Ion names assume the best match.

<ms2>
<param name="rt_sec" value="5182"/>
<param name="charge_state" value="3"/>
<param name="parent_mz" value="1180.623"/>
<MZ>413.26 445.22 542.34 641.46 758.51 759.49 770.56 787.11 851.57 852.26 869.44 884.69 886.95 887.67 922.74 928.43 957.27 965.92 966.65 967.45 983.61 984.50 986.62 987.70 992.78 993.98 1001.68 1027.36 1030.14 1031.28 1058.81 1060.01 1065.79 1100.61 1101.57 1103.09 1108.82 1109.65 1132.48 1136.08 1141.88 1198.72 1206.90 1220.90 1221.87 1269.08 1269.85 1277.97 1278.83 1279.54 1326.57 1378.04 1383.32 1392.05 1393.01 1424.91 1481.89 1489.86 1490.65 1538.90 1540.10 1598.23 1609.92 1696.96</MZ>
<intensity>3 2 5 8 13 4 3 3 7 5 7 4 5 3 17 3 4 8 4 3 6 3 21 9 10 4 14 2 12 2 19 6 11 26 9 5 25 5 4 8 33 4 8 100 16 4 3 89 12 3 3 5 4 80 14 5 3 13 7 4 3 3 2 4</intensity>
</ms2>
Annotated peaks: y_7 at 758.51; y_9 +PM at 986.62; y_10 +N at 1100.61; y_13 +PQV at 1424.91; y_14 +G at 1481.89; y_15 +G at 1538.90; y_16 +A at 1609.92; y_17 +S at 1696.96; b_8^2 at 787.11; b_9^2 +E at 851.57; b_11^2 +AA at 922.74; b_13^2 +SA at 1001.68; b_14^2 +G at 1030.14; b_15^2 +G at 1058.81; b_18^2 +PQV at 1220.90; b_19^2 +N at 1277.97; b_20^2 +P at 1326.57; b_21^2 +M at 1392.05; b_23^2 +PV at 1489.86; b_25^3 +TD at 1065.79; b_26^3 +E at 1108.82; b_27^3 +V at 1141.88; b_13-18^2 at 992.78; y_7 M+1 at 759.49; y_9 M+1 at 987.70; y_10 M+1 at 1101.57
Candidates:
1. [TMT6plex]-K[TMT6plex]K[TMT6plex]PSEGEEEAASAGGPQVNPMPVTDEVV, very strong, 99%
PTMs: a TMT 6/10/11-plex tag on the N-terminus, a TMT 6/10/11-plex tag on K1 and a TMT 6/10/11-plex tag on K2 | Molecular formula: C144[13C]12H254N35[15N]3O52S | Calculated monoisotopic mass: 3538.8434 Da | Matched intensity: 73% | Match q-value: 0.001 | Protein's organism: Mus musculus | Observed mass: 3538.847 Da

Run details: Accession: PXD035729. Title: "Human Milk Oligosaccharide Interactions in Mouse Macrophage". Sample origin: Mus musculus. Protein digestion was performed with trypsin. Frag. method: CID. Fragments were measured at unit resolution, so match them within 0.5 m/z.